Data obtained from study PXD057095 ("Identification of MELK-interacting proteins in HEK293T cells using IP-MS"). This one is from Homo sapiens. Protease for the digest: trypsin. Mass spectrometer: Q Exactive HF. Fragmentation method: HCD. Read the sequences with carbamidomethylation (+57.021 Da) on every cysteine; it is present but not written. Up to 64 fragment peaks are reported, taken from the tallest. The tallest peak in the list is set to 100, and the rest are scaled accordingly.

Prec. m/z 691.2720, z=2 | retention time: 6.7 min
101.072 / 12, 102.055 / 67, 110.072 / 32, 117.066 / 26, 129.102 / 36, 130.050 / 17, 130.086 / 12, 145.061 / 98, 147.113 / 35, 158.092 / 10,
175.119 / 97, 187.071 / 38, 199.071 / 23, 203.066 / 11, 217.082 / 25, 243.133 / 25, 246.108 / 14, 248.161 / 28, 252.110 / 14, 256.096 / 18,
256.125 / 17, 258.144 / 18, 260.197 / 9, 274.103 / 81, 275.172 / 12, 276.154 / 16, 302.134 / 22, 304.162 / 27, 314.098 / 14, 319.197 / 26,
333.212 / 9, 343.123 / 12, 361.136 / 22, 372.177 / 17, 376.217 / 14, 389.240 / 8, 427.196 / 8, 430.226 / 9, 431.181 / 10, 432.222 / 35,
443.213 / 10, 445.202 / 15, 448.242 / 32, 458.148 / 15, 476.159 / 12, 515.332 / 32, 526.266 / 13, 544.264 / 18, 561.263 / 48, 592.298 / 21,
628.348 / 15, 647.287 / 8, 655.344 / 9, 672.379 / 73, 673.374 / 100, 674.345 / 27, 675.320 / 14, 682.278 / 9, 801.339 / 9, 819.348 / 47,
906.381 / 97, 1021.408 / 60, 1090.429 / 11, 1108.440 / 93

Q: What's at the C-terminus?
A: Arginine (R).

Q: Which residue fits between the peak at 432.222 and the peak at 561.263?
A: Delta = 129.041; match: glutamate (E) (residue mass 129.043).

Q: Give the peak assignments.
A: 175.119 = y1 | 304.162 = y2 | 432.222 = y3 | 561.263 = y4 | 819.348 = y6 | 906.381 = y7 | 1021.408 = y8 | 1108.440 = y9 | 145.061 = b2 | 274.103 = b3 | 361.136 = b4 | 476.159 = b5 | 158.092 = y1-NH3 | 801.339 = y6-H2O | 1090.429 = y9-H2O | 256.096 = b3-H2O | 343.123 = b4-H2O | 458.148 = b5-H2O | 117.066 = a2 | 246.108 = a3 | 187.071 = GE internal | 199.071 = ES-H2O internal | 203.066 = SD internal | 217.082 = ES internal | 101.072 = imm Q | 102.055 = imm E

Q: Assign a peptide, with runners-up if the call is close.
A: SGESDSEEEQER [very high]

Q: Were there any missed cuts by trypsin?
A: None were missed.

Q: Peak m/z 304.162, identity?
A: Ion: y2. m/z: 304.162. Corresponds to the last 2 residues (ER), charge 1+.

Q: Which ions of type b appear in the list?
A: b2, b3, b4 and b5.

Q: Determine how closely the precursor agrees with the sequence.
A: The calculated m/z comes out at 691.2711, for an error of +1.3 ppm.